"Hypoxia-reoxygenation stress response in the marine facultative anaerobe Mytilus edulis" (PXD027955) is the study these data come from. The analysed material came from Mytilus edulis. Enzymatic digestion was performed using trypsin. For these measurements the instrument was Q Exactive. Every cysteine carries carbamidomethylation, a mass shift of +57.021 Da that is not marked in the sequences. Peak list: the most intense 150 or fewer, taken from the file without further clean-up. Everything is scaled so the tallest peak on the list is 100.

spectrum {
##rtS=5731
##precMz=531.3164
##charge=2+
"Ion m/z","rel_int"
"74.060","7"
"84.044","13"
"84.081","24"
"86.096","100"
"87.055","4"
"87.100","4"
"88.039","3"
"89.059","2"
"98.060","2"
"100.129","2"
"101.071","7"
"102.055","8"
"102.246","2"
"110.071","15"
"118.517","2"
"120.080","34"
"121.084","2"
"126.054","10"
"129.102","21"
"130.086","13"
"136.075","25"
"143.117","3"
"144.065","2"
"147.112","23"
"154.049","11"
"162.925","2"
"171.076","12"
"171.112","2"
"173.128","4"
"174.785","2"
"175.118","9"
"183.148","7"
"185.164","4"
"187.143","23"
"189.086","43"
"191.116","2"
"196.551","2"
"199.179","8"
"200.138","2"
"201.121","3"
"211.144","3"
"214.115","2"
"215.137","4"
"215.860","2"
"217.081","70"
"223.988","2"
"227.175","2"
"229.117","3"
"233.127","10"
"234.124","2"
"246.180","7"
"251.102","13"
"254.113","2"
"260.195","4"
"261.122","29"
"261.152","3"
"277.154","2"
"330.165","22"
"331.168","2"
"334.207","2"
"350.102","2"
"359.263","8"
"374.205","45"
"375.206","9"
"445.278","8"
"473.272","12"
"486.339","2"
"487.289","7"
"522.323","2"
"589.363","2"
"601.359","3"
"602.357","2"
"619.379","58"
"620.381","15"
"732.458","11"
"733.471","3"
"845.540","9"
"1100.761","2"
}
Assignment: SELIPYLVK
Estimated confidence: 99%
Modified residues: none; Calculated monoisotopic mass: 1060.6168 Da; Bonds covered: 7 of 8; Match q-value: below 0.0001; Protein's organism: Mytilus edulis; Neutral mass: 1060.618 Da; Residues the ladder does not order: S1-E2
Peak assignments: 84.04 immonium E-H2O, 84.08 immonium K-NH3, 86.10 immonium L/I, 87.10 immonium L/I isotope, 102.06 immonium E, 129.10 y1-H2O, 130.09 y1-NH3, 136.08 immonium Y, 147.11 y1, 183.15 IP-CO internal, 189.09 a2, 199.18 LI-CO internal, 211.14 IP internal, 217.08 b2, 227.18 LI internal, 233.13 PY-CO internal, 246.18 y2, 261.12 PY internal, 277.15 YL internal, 330.17 b3, 331.17 b3 isotope, 359.26 y3, 374.21 IPY internal, 375.21 IPY internal isotope, 473.27 PYLV internal, 487.29 LIPY internal, 522.32 y4, 619.38 y5, 620.38 y5 isotope, 732.46 y6, 845.54 y7